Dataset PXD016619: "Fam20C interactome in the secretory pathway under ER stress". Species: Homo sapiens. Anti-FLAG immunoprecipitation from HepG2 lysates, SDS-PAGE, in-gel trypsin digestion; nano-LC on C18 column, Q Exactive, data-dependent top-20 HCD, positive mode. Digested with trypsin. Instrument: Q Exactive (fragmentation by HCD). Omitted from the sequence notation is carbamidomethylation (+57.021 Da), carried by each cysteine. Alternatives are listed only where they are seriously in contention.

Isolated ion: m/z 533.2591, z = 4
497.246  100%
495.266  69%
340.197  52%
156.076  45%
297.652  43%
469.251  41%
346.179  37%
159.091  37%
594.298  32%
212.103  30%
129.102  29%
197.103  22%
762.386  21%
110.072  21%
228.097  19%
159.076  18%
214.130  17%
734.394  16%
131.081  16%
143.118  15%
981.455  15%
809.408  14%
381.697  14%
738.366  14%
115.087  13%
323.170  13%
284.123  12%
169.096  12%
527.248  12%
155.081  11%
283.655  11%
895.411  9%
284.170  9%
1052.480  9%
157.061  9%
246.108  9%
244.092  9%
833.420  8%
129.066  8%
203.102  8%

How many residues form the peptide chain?
22 residues.

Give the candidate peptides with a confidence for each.
GRPGEPPAASSAAGDAGWPNKH - very high

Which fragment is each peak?
b5 (497.246), y4 (495.266), int(PNK) (340.197), y1 (156.076), b6++ (297.652), a5 (469.251), b7++ (346.179), imm(W) (159.091), b6 (594.298), int(PN) (212.103), b2-NH3 (197.103), b8 (762.386), imm(H) (110.072), int(ASS-H2O) (228.097), int(AS) (159.076), b2 (214.130), a8 (734.394), int(AS-CO) (131.081), y9 (981.455), y7 (809.408), b8++ (381.697), y6 (738.366), int(PGE) (284.123), int(PA) (169.096), int(PG) (155.081), y2 (284.170), y10 (1052.480), int(ASS) (246.108), int(AGD) (244.092), b9 (833.420), int(AG) (129.066)

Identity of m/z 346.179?
m/z 346.179, ion b7++, the first 7 residues (GRPGEPP), charge 2+.

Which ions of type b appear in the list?
b2, b5, b6, b7, b8 and b9.

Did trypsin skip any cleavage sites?
Uncut after K21; total 1.

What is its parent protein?
Extracellular serine/threonine protein kinase FAM20C (FAM20C, Q8IXL6), residues 65 to 86.